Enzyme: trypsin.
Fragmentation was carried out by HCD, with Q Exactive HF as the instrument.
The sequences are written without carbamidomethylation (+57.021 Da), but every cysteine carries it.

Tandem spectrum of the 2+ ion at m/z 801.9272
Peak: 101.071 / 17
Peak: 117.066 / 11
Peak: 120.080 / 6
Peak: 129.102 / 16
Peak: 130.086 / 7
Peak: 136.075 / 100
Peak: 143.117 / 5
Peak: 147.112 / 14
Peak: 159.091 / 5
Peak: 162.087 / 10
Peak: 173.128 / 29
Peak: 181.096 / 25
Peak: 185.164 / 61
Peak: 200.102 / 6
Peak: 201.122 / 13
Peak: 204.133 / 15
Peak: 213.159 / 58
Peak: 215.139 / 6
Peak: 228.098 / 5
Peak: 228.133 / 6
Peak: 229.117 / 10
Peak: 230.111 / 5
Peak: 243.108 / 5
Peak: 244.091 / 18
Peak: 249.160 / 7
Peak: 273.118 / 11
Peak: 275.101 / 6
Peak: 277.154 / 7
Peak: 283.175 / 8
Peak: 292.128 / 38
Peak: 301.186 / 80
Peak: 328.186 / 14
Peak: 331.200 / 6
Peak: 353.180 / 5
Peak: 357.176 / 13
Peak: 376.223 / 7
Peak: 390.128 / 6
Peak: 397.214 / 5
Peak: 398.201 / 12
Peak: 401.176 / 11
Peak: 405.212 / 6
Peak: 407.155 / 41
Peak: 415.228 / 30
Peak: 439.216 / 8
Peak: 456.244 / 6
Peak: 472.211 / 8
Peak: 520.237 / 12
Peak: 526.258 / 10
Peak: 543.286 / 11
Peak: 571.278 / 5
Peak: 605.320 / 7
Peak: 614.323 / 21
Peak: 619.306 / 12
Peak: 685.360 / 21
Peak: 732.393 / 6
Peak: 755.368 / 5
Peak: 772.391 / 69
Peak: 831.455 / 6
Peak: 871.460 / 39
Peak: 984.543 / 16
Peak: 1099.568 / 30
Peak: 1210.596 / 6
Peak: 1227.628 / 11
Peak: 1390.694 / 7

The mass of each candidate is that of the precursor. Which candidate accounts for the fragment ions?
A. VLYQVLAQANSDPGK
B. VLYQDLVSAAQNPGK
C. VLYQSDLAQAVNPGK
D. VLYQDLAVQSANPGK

The peptide is VLYQDLVSAAQNPGK (B).

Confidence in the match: confident, 99%
Peaks accounted for: y1 147.112, y2 204.133, y3 301.186, y4 415.228, y5 543.286, y6 614.323, y7 685.360, y8 772.391, y9 871.460, y10 984.543, y11 1099.568, y12 1227.628, y13 1390.694, b2 213.159, b3 376.223, b5 619.306, b6 732.393, b7 831.455, y1-H2O 129.102, y1-NH3 130.086, y3-H2O 283.175, y4-NH3 398.201, y5-NH3 526.258, y8-NH3 755.368, y12-NH3 1210.596, a2 185.164, AQ internal 200.102, DL-CO internal 201.122, DL internal 229.117, SAA internal 230.111, QN internal 243.108, QD internal 244.091, LY-CO internal 249.160, LY internal 277.154, YQ internal 292.128, DLV internal 328.186, QDL internal 357.176, LYQ internal 405.212, YQD internal 407.155, QDLV internal 456.244, LYQD internal 520.237, immonium Q 101.071, immonium Y 136.075